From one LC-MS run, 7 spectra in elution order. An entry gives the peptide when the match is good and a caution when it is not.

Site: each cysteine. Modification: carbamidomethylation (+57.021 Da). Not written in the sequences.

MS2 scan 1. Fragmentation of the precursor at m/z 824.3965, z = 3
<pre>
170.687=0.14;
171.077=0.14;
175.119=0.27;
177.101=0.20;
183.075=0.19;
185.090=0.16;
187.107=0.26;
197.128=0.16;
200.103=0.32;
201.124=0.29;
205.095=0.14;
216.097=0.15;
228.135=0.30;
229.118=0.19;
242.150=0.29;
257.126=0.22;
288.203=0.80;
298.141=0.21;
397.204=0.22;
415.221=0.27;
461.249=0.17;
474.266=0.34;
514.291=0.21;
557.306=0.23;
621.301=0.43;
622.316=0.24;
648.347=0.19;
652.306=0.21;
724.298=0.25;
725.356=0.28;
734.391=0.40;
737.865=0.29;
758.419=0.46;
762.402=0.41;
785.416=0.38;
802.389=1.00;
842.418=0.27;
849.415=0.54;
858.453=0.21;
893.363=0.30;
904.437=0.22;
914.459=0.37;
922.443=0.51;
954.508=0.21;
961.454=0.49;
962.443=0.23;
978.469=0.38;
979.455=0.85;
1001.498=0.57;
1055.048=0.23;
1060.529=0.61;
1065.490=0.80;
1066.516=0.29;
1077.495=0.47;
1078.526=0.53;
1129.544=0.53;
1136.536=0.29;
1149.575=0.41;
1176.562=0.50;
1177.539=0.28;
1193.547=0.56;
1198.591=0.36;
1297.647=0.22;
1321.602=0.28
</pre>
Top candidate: EWAAEHVVGVAQGASEDIM(+15.99)ADLR via the M+1 peak [99%]
Mods: oxidation on M19
Peak assignments:
<pre>
170.687=0.14 <unassigned>;
171.077=0.14 <unassigned>;
175.119=0.27 <y1+>;
177.101=0.20 <unassigned>;
183.075=0.19 <unassigned>;
185.090=0.16 <unassigned>;
187.107=0.26 <unassigned>;
197.128=0.16 <unassigned>;
200.103=0.32 <internal-AQ>;
201.124=0.29 <internal-DI-CO>;
205.095=0.14 <unassigned>;
216.097=0.15 <internal-GAS>;
228.135=0.30 <internal-GVA>;
229.118=0.19 <internal-DI>;
242.150=0.29 <unassigned>;
257.126=0.22 <internal-AQG>;
288.203=0.80 <y2+>;
298.141=0.21 <unassigned>;
397.204=0.22 <unassigned>;
415.221=0.27 <unassigned>;
461.249=0.17 <unassigned>;
474.266=0.34 <y4+>;
514.291=0.21 <unassigned>;
557.306=0.23 <y5-CH4SO+>;
621.301=0.43 <y5+>;
622.316=0.24 <unassigned>;
648.347=0.19 <unassigned>;
652.306=0.21 <y12-H2O++>;
724.298=0.25 <b6+>;
725.356=0.28 <unassigned>;
734.391=0.40 <y6+>;
737.865=0.29 <b15-H2O++>;
758.419=0.46 <unassigned>;
762.402=0.41 <unassigned>;
785.416=0.38 <y7-CH4SO+>;
802.389=1.00 <b16-H2O++>;
842.418=0.27 <unassigned>;
849.415=0.54 <y7+>;
858.453=0.21 <unassigned>;
893.363=0.30 <unassigned>;
904.437=0.22 <b8-H2O+>;
914.459=0.37 <y8-CH4SO+>;
922.443=0.51 <b8+>;
954.508=0.21 <unassigned>;
961.454=0.49 <b9-H2O+>;
962.443=0.23 <unassigned>;
978.469=0.38 <y8+>;
979.455=0.85 <b9+>;
1001.498=0.57 <unassigned>;
1055.048=0.23 <unassigned>;
1060.529=0.61 <b10-H2O+>;
1065.490=0.80 <y9+>;
1066.516=0.29 <unassigned>;
1077.495=0.47 <unassigned>;
1078.526=0.53 <b10+>;
1129.544=0.53 <y11-CH4SO+>;
1136.536=0.29 <y10+>;
1149.575=0.41 <b11+>;
1176.562=0.50 <unassigned>;
1177.539=0.28 <unassigned>;
1193.547=0.56 <y11+>;
1198.591=0.36 <unassigned>;
1297.647=0.22 <unassigned>;
1321.602=0.28 <y12+>
</pre>

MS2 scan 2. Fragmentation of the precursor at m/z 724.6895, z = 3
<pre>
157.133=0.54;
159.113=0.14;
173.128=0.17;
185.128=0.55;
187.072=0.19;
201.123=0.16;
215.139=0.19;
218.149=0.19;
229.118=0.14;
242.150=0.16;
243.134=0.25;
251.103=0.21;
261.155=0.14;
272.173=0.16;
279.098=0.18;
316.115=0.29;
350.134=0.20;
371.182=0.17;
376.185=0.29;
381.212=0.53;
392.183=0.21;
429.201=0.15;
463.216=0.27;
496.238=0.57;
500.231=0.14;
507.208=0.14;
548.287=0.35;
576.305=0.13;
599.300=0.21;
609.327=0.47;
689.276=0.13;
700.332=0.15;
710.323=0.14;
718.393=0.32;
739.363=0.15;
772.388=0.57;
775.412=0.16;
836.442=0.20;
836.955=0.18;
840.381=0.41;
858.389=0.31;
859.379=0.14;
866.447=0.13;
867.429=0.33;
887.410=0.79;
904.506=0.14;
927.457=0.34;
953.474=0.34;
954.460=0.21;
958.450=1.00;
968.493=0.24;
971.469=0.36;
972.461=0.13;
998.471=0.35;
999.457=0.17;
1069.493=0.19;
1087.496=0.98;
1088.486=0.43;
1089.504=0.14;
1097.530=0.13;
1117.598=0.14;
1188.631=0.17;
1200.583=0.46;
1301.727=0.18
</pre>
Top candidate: ALGEEVGDSLLEADYLDYAK via the M+1 peak [99%]
Mods: none
Peak assignments:
<pre>
157.133=0.54 <a2+>;
159.113=0.14 <unassigned>;
173.128=0.17 <unassigned>;
185.128=0.55 <b2+>;
187.072=0.19 <internal-GE>;
201.123=0.16 <y2-NH3+>;
215.139=0.19 <internal-LE-CO>;
218.149=0.19 <y2+>;
229.118=0.14 <internal-EV>;
242.150=0.16 <b3+>;
243.134=0.25 <internal-LE>;
251.103=0.21 <internal-DY-CO>;
261.155=0.14 <unassigned>;
272.173=0.16 <unassigned>;
279.098=0.18 <internal-DY>;
316.115=0.29 <internal-GEE>;
350.134=0.20 <internal-ADY>;
371.182=0.17 <unassigned>;
376.185=0.29 <unassigned>;
381.212=0.53 <y3+>;
392.183=0.21 <internal-DYL>;
429.201=0.15 <internal-LGEE>;
463.216=0.27 <internal-ADYL>;
496.238=0.57 <y4+>;
500.231=0.14 <b5+>;
507.208=0.14 <internal-DYLD>;
548.287=0.35 <unassigned>;
576.305=0.13 <unassigned>;
599.300=0.21 <b6+>;
609.327=0.47 <y5+>;
689.276=0.13 <unassigned>;
700.332=0.15 <unassigned>;
710.323=0.14 <unassigned>;
718.393=0.32 <unassigned>;
739.363=0.15 <unassigned>;
772.388=0.57 <y6+>;
775.412=0.16 <unassigned>;
836.442=0.20 <unassigned>;
836.955=0.18 <unassigned>;
840.381=0.41 <b9-H2O+>;
858.389=0.31 <b9+>;
859.379=0.14 <unassigned>;
866.447=0.13 <unassigned>;
867.429=0.33 <unassigned>;
887.410=0.79 <y7+>;
904.506=0.14 <unassigned>;
927.457=0.34 <unassigned>;
953.474=0.34 <b10-H2O+>;
954.460=0.21 <unassigned>;
958.450=1.00 <y8+>;
968.493=0.24 <unassigned>;
971.469=0.36 <b10+>;
972.461=0.13 <unassigned>;
998.471=0.35 <unassigned>;
999.457=0.17 <unassigned>;
1069.493=0.19 <y9-H2O+>;
1087.496=0.98 <y9+>;
1088.486=0.43 <unassigned>;
1089.504=0.14 <unassigned>;
1097.530=0.13 <unassigned>;
1117.598=0.14 <unassigned>;
1188.631=0.17 <unassigned>;
1200.583=0.46 <y10+>;
1301.727=0.18 <unassigned>
</pre>

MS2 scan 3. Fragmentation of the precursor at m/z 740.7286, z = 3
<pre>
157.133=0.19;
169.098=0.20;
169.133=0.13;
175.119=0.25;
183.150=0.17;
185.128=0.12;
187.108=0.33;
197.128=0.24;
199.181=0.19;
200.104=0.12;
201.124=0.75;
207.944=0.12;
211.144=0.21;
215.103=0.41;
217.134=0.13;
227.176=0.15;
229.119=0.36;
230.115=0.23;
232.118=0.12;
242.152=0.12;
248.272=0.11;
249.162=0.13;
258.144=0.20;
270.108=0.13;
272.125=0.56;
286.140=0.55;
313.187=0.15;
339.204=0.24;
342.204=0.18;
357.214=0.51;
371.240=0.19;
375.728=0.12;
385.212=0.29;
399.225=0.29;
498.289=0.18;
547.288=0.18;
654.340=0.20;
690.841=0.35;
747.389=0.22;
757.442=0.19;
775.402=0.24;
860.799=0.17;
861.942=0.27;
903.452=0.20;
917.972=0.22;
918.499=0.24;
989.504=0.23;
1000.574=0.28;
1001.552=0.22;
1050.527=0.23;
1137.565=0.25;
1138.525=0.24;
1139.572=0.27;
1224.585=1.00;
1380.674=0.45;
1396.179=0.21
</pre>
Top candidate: VDGILLDLGVSSFQLDEKDR via the M+1 peak [99%]
Mods: none
Peak assignments:
<pre>
157.133=0.19 <unassigned>;
169.098=0.20 <unassigned>;
169.133=0.13 <unassigned>;
175.119=0.25 <y1+>;
183.150=0.17 <unassigned>;
185.128=0.12 <unassigned>;
187.108=0.33 <a2+>;
197.128=0.24 <unassigned>;
199.181=0.19 <unassigned>;
200.104=0.12 <unassigned>;
201.124=0.75 <unassigned>;
207.944=0.12 <unassigned>;
211.144=0.21 <unassigned>;
215.103=0.41 <b2+>;
217.134=0.13 <unassigned>;
227.176=0.15 <unassigned>;
229.119=0.36 <unassigned>;
230.115=0.23 <unassigned>;
232.118=0.12 <unassigned>;
242.152=0.12 <unassigned>;
248.272=0.11 <unassigned>;
249.162=0.13 <unassigned>;
258.144=0.20 <unassigned>;
270.108=0.13 <unassigned>;
272.125=0.56 <b3+>;
286.140=0.55 <internal-DGI>;
313.187=0.15 <unassigned>;
339.204=0.24 <unassigned>;
342.204=0.18 <internal-LLD>;
357.214=0.51 <a4+>;
371.240=0.19 <unassigned>;
375.728=0.12 <unassigned>;
385.212=0.29 <b4+>;
399.225=0.29 <internal-DGIL>;
498.289=0.18 <b5+>;
547.288=0.18 <y4+>;
654.340=0.20 <unassigned>;
690.841=0.35 <y12++>;
747.389=0.22 <y13++>;
757.442=0.19 <unassigned>;
775.402=0.24 <y6+>;
860.799=0.17 <unassigned>;
861.942=0.27 <unassigned>;
903.452=0.20 <y7+>;
917.972=0.22 <y16++>;
918.499=0.24 <unassigned>;
989.504=0.23 <unassigned>;
1000.574=0.28 <unassigned>;
1001.552=0.22 <unassigned>;
1050.527=0.23 <y8+>;
1137.565=0.25 <y9+>;
1138.525=0.24 <unassigned>;
1139.572=0.27 <unassigned>;
1224.585=1.00 <y10+>;
1380.674=0.45 <y12+>;
1396.179=0.21 <unassigned>
</pre>

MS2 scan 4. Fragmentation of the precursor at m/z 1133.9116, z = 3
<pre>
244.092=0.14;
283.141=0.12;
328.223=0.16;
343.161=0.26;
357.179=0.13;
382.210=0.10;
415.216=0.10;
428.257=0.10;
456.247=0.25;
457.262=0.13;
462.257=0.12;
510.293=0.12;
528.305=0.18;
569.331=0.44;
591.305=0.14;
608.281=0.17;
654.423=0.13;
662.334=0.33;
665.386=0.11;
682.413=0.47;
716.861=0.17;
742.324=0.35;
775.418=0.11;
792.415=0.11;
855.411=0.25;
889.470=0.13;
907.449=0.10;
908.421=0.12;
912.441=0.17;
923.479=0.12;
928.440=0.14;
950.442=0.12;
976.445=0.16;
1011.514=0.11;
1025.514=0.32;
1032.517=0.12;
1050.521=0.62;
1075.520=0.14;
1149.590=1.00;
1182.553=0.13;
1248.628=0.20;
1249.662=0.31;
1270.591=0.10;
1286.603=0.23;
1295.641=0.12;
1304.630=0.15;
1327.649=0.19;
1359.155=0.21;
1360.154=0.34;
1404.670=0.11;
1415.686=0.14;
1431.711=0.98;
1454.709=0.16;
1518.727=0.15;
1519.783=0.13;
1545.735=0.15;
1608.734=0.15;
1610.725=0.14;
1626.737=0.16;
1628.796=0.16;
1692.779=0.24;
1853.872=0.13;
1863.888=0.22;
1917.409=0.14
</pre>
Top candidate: LIVDQIPN(+0.98)GACLQLGIGGM(+15.99)PNAVGSMIAESDLK via the M+1 peak [85%]
Mods: deamidation on N8 and oxidation on M19
Peak assignments:
<pre>
244.092=0.14 <internal-DQ>;
283.141=0.12 <internal-PNA>;
328.223=0.16 <unassigned>;
343.161=0.26 <internal-VDQ>;
357.179=0.13 <internal-DQI>;
382.210=0.10 <internal-PNAV>;
415.216=0.10 <unassigned>;
428.257=0.10 <unassigned>;
456.247=0.25 <internal-IVDQ>;
457.262=0.13 <unassigned>;
462.257=0.12 <y4+>;
510.293=0.12 <unassigned>;
528.305=0.18 <unassigned>;
569.331=0.44 <b5+>;
591.305=0.14 <y5+>;
608.281=0.17 <unassigned>;
654.423=0.13 <a6+>;
662.334=0.33 <y6+>;
665.386=0.11 <b6-NH3+>;
682.413=0.47 <b6+>;
716.861=0.17 <unassigned>;
742.324=0.35 <unassigned>;
775.418=0.11 <y7+>;
792.415=0.11 <unassigned>;
855.411=0.25 <unassigned>;
889.470=0.13 <unassigned>;
907.449=0.10 <unassigned>;
908.421=0.12 <unassigned>;
912.441=0.17 <unassigned>;
923.479=0.12 <unassigned>;
928.440=0.14 <unassigned>;
950.442=0.12 <unassigned>;
976.445=0.16 <unassigned>;
1011.514=0.11 <unassigned>;
1025.514=0.32 <unassigned>;
1032.517=0.12 <y10-H2O+>;
1050.521=0.62 <y10+>;
1075.520=0.14 <unassigned>;
1149.590=1.00 <y11+>;
1182.553=0.13 <unassigned>;
1248.628=0.20 <unassigned>;
1249.662=0.31 <unassigned>;
1270.591=0.10 <unassigned>;
1286.603=0.23 <unassigned>;
1295.641=0.12 <b12+>;
1304.630=0.15 <unassigned>;
1327.649=0.19 <unassigned>;
1359.155=0.21 <y27++>;
1360.154=0.34 <unassigned>;
1404.670=0.11 <unassigned>;
1415.686=0.14 <y28++>;
1431.711=0.98 <y14+>;
1454.709=0.16 <unassigned>;
1518.727=0.15 <unassigned>;
1519.783=0.13 <b14-NH3+>;
1545.735=0.15 <unassigned>;
1608.734=0.15 <unassigned>;
1610.725=0.14 <unassigned>;
1626.737=0.16 <unassigned>;
1628.796=0.16 <y17-CH4SO+>;
1692.779=0.24 <y17+>;
1853.872=0.13 <unassigned>;
1863.888=0.22 <unassigned>;
1917.409=0.14 <unassigned>
</pre>

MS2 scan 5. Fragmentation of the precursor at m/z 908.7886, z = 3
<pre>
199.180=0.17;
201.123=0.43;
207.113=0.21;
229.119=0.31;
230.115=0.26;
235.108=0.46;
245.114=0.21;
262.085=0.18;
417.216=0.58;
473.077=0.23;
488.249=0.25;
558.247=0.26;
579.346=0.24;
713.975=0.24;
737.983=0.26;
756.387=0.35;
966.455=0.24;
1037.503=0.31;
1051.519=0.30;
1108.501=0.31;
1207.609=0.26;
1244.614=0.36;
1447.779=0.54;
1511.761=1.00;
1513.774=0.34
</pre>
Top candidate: YAVTVAGGGSTFTPGIALM(+15.99)LLEHMDR via the M+1 peak [55%]
Peak assignments:
<pre>
199.180=0.17 <unassigned>;
201.123=0.43 <internal-VT>;
207.113=0.21 <a2+>;
229.119=0.31 <unassigned>;
230.115=0.26 <unassigned>;
235.108=0.46 <b2+>;
245.114=0.21 <unassigned>;
262.085=0.18 <unassigned>;
417.216=0.58 <b4-H2O+>;
473.077=0.23 <unassigned>;
488.249=0.25 <unassigned>;
558.247=0.26 <y4+>;
579.346=0.24 <unassigned>;
713.975=0.24 <unassigned>;
737.983=0.26 <unassigned>;
756.387=0.35 <y13++>;
966.455=0.24 <unassigned>;
1037.503=0.31 <unassigned>;
1051.519=0.30 <y20-NH3++>;
1108.501=0.31 <unassigned>;
1207.609=0.26 <unassigned>;
1244.614=0.36 <y10+>;
1447.779=0.54 <y13-CH4SO+>;
1511.761=1.00 <y13+>;
1513.774=0.34 <unassigned>
</pre>

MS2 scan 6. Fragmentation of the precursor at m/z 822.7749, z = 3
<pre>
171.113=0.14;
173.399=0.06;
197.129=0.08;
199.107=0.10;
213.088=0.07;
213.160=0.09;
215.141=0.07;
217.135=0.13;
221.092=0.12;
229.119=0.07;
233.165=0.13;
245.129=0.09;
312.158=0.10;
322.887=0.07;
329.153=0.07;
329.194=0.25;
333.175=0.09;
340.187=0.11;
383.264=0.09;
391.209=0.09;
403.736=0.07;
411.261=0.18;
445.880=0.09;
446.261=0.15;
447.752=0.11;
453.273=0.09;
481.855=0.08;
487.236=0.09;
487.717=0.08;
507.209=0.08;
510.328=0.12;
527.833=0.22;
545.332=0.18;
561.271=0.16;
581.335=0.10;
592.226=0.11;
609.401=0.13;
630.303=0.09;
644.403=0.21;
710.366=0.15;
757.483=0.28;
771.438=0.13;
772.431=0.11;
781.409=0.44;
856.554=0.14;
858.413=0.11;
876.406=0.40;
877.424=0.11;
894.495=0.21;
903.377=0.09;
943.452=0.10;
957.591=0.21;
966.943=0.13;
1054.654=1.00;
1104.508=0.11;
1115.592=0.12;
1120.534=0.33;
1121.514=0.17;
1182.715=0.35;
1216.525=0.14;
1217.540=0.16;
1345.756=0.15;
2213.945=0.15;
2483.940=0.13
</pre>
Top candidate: FLGNESIDPFYGAPTVIVVLADK via the M+1 peak [99%]
Mods: none
Peak assignments:
<pre>
171.113=0.14 <internal-LG>;
173.399=0.06 <unassigned>;
197.129=0.08 <unassigned>;
199.107=0.10 <internal-PT>;
213.088=0.07 <internal-DP>;
213.160=0.09 <internal-VI>;
215.141=0.07 <unassigned>;
217.135=0.13 <internal-PF-CO>;
221.092=0.12 <internal-YG>;
229.119=0.07 <internal-ID>;
233.165=0.13 <a2+>;
245.129=0.09 <internal-PF>;
312.158=0.10 <unassigned>;
322.887=0.07 <unassigned>;
329.153=0.07 <unassigned>;
329.194=0.25 <unassigned>;
333.175=0.09 <y3+>;
340.187=0.11 <unassigned>;
383.264=0.09 <internal-VVLA>;
391.209=0.09 <unassigned>;
403.736=0.07 <unassigned>;
411.261=0.18 <internal-PTVI>;
445.880=0.09 <unassigned>;
446.261=0.15 <y4+>;
447.752=0.11 <unassigned>;
453.273=0.09 <unassigned>;
481.855=0.08 <unassigned>;
487.236=0.09 <unassigned>;
487.717=0.08 <unassigned>;
507.209=0.08 <unassigned>;
510.328=0.12 <internal-PTVIV>;
527.833=0.22 <y10++>;
545.332=0.18 <y5+>;
561.271=0.16 <b5+>;
581.335=0.10 <unassigned>;
592.226=0.11 <unassigned>;
609.401=0.13 <internal-PTVIVV>;
630.303=0.09 <unassigned>;
644.403=0.21 <y6+>;
710.366=0.15 <unassigned>;
757.483=0.28 <y7+>;
771.438=0.13 <unassigned>;
772.431=0.11 <unassigned>;
781.409=0.44 <unassigned>;
856.554=0.14 <y8+>;
858.413=0.11 <b8-H2O+>;
876.406=0.40 <b8+>;
877.424=0.11 <unassigned>;
894.495=0.21 <unassigned>;
903.377=0.09 <unassigned>;
943.452=0.10 <unassigned>;
957.591=0.21 <y9+>;
966.943=0.13 <unassigned>;
1054.654=1.00 <y10+>;
1104.508=0.11 <unassigned>;
1115.592=0.12 <unassigned>;
1120.534=0.33 <b10+>;
1121.514=0.17 <unassigned>;
1182.715=0.35 <y12+>;
1216.525=0.14 <unassigned>;
1217.540=0.16 <unassigned>;
1345.756=0.15 <y13+>;
2213.945=0.15 <unassigned>;
2483.940=0.13 <unassigned>
</pre>

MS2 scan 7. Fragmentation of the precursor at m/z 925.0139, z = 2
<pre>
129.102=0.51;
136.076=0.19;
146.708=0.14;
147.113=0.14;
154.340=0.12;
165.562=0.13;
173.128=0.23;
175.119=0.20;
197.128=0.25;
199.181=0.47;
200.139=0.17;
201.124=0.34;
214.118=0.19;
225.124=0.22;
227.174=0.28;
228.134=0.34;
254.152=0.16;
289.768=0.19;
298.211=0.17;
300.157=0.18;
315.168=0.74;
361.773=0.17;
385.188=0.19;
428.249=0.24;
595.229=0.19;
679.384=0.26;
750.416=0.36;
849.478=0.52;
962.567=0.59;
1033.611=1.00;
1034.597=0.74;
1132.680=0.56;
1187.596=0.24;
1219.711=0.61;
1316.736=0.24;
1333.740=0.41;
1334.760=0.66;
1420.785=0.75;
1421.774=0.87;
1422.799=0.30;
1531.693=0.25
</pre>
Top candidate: SLNLSNSVAIVAYEVLR via the M+1 peak [98%]
Mods: none
Peak assignments:
<pre>
129.102=0.51 <unassigned>;
136.076=0.19 <Imm-Y>;
146.708=0.14 <unassigned>;
147.113=0.14 <unassigned>;
154.340=0.12 <unassigned>;
165.562=0.13 <unassigned>;
173.128=0.23 <a2+>;
175.119=0.20 <y1+>;
197.128=0.25 <unassigned>;
199.181=0.47 <unassigned>;
200.139=0.17 <internal-LN-CO>;
201.124=0.34 <b2+>;
214.118=0.19 <unassigned>;
225.124=0.22 <unassigned>;
227.174=0.28 <unassigned>;
228.134=0.34 <internal-LN>;
254.152=0.16 <unassigned>;
289.768=0.19 <unassigned>;
298.211=0.17 <unassigned>;
300.157=0.18 <unassigned>;
315.168=0.74 <b3+>;
361.773=0.17 <unassigned>;
385.188=0.19 <unassigned>;
428.249=0.24 <b4+>;
595.229=0.19 <unassigned>;
679.384=0.26 <y5+>;
750.416=0.36 <y6+>;
849.478=0.52 <y7+>;
962.567=0.59 <y8+>;
1033.611=1.00 <y9+>;
1034.597=0.74 <unassigned>;
1132.680=0.56 <y10+>;
1187.596=0.24 <unassigned>;
1219.711=0.61 <y11+>;
1316.736=0.24 <y12-NH3+>;
1333.740=0.41 <y12+>;
1334.760=0.66 <unassigned>;
1420.785=0.75 <y13+>;
1421.774=0.87 <unassigned>;
1422.799=0.30 <unassigned>;
1531.693=0.25 <unassigned>
</pre>

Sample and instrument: Species in the dataset: Anaerostipes caccae and Pseudoramibacter alactolyticus. The peptides result from digestion with trypsin. Instrument: Q Exactive, HCD.